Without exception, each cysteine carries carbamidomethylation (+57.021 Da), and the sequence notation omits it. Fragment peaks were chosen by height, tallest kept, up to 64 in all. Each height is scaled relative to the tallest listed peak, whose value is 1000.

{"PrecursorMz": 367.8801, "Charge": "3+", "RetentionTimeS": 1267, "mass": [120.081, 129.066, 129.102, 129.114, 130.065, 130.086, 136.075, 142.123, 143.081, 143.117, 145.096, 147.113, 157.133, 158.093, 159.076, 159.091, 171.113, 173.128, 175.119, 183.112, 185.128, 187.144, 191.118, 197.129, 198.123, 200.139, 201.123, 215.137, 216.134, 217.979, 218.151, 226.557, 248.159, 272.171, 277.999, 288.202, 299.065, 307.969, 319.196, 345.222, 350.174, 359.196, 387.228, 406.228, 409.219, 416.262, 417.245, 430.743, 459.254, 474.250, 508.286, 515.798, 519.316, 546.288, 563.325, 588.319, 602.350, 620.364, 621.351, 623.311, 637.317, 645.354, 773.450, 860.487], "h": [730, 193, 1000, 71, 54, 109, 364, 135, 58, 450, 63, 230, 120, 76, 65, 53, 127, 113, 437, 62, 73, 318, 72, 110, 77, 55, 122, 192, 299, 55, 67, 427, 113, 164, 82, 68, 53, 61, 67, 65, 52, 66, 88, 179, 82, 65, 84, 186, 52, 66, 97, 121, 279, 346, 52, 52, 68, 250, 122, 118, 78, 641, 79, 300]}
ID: AGISKVEIER
ID confidence: 0.99
Modifications: none
Formula: C47H84N14O16
Explained intensity: 25%
Cleavages seen: 8 of 9
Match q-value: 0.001
Residues whose order the peaks leave open: I8-E9
Interpreted peaks:
b2 129.066
Imm-R 129.114
y1-NH3 158.093
y1 175.119
y6++ 387.228
y3 417.245
y7++ 430.743
y9++ 515.798
y4 546.288
y5 645.354
y6 773.450
y7 860.487

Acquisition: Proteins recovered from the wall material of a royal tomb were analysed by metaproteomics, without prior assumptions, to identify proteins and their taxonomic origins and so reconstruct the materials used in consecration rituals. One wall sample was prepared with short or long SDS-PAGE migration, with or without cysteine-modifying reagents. Conditions of this sample: material: tomb wall material. The sample was digested using trypsin. The experiment used Orbitrap Exploris 480 as its mass spectrometer.